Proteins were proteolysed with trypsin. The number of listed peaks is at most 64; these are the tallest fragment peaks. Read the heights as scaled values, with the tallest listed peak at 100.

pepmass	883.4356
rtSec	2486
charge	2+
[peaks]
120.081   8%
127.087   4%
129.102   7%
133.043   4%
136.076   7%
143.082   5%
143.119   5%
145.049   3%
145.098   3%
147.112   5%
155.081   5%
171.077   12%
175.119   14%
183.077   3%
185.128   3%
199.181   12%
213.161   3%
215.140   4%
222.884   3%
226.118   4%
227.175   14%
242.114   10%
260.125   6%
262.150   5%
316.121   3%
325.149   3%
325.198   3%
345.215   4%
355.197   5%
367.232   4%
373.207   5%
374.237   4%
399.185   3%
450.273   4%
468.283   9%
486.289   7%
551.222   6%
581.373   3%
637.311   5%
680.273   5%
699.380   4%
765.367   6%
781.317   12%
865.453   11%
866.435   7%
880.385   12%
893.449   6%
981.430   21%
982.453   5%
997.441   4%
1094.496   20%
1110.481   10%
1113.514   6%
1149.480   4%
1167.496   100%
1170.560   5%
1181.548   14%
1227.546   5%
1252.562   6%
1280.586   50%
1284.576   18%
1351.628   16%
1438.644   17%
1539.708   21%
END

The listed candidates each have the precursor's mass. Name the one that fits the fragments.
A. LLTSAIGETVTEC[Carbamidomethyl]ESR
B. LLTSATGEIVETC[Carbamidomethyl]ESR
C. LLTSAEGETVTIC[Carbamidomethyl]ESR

The peptide is LLTSAIGETVTEC[Carbamidomethyl]ESR (A). Compare the matched b and y ions: 15 for A, 11 for B and 11 for C.

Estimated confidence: near certain, 99%
Fragment ions:
| m/z | ion |
|---|---|
| 175.119 | y1 |
| 262.150 | y2 |
| 551.222 | y4 |
| 680.273 | y5 |
| 781.317 | y6 |
| 880.385 | y7 |
| 981.430 | y8 |
| 1110.481 | y9 |
| 1167.496 | y10 |
| 1280.586 | y11 |
| 1351.628 | y12 |
| 1438.644 | y13 |
| 1539.708 | y14 |
| 227.175 | b2 |
| 486.289 | b5 |
| 1149.480 | y10-18 |
| 468.283 | b5-18 |
| 581.373 | b6-18 |
| 199.181 | a2 |
| 185.128 | internal AI |
| 215.140 | internal LT |
| 242.114 | internal TSA-18 |
| 260.125 | internal TSA |
| 373.207 | internal LTSA |
| 133.043 | immonium C(cam) |